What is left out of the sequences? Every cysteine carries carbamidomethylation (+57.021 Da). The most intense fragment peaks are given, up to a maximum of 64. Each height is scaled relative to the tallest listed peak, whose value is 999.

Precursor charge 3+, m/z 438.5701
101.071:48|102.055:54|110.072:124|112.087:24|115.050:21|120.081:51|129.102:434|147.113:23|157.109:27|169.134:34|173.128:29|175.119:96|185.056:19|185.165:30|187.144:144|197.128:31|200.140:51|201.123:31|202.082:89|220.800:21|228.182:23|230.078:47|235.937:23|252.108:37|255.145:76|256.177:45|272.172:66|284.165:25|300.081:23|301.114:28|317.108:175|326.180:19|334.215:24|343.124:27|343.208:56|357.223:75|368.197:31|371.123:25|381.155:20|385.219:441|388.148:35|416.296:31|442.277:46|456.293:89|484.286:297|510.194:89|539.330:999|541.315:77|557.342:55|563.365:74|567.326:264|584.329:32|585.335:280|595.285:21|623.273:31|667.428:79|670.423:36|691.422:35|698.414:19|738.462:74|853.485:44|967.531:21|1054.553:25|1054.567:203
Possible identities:
1. HNEEIQFLKR | 0.90
Elemental formula: C58H92N18O17 | Theoretical neutral mass: 1312.6888 Da | Precursor mass error: -0.2 ppm | Cleavages seen: 7 of 9 | Protein match: Axonemal dynein light intermediate polypeptide 1 (DNALI1, O14645) | Protein positions: 232-241 | Protein's organism: Homo sapiens
Peak annotations:
101.071:48 "immonium Q"|102.055:54 "immonium E"|110.072:124 "immonium H"|112.087:24 "immonium R-NH3"|115.050:21 "?"|120.081:51 "immonium F"|129.102:434 "?"|147.113:23 "?"|157.109:27 "y(1)-H2O"|169.134:34 "?"|173.128:29 "?"|175.119:96 "y(1)"|185.056:19 "?"|185.165:30 "?"|187.144:144 "?"|197.128:31 "?"|200.140:51 "y(3)-NH3++"|201.123:31 "?"|202.082:89 "?"|220.800:21 "?"|228.182:23 "?"|230.078:47 "?"|235.937:23 "?"|252.108:37 "b(2)"|255.145:76 "?"|256.177:45 "?"|272.172:66 "?"|284.165:25 "?"|300.081:23 "?"|301.114:28 "?"|317.108:175 "?"|326.180:19 "?"|334.215:24 "?"|343.124:27 "?"|343.208:56 "?"|357.223:75 "?"|368.197:31 "?"|371.123:25 "?"|381.155:20 "b(3)"|385.219:441 "?"|388.148:35 "?"|416.296:31 "y(3)"|442.277:46 "?"|456.293:89 "?"|484.286:297 "?"|510.194:89 "b(4)"|539.330:999 "?"|541.315:77 "?"|557.342:55 "?"|563.365:74 "y(4)"|567.326:264 "?"|584.329:32 "?"|585.335:280 "?"|595.285:21 "a(5)"|623.273:31 "b(5)"|667.428:79 "?"|670.423:36 "?"|691.422:35 "y(5)"|698.414:19 "?"|738.462:74 "?"|853.485:44 "?"|967.531:21 "?"|1054.553:25 "?"|1054.567:203 "?"

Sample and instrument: The peptides come from proteins digested with trypsin. Instrument: Orbitrap Fusion. Peaks come from MaxQuant's processed lists, in which most multiply charged fragments are given as 1+.